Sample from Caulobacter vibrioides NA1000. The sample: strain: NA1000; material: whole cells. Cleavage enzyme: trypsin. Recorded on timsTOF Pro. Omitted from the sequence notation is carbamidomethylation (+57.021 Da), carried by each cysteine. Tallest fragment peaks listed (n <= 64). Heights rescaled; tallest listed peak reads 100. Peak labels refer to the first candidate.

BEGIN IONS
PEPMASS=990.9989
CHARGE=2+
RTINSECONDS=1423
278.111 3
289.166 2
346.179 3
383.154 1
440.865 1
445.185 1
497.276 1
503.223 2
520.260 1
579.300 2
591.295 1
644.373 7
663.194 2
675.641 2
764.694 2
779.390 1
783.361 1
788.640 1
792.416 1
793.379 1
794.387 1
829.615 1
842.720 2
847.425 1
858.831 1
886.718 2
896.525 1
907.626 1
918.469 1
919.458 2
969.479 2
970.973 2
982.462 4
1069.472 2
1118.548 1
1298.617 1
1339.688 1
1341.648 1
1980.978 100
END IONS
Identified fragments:
289.166: y3
847.425: y9
918.469: y10
520.260: b4
591.295: b5
793.379: b7
779.390: y17-H2O++
503.223: b4-NH3
982.462: prec-NH3++
1980.978: prec
Matches:
1. KNYNATTAQAAATVATDGGR, probable, 90%
PTMs: none
Theoretical neutral mass: 1979.9661 Da
Bonds covered: 6 of 19
Protein's organism: Caulobacter vibrioides
Order not fixed by the main ion series: K1-N4, A8-A10, A12-D17, G18-R20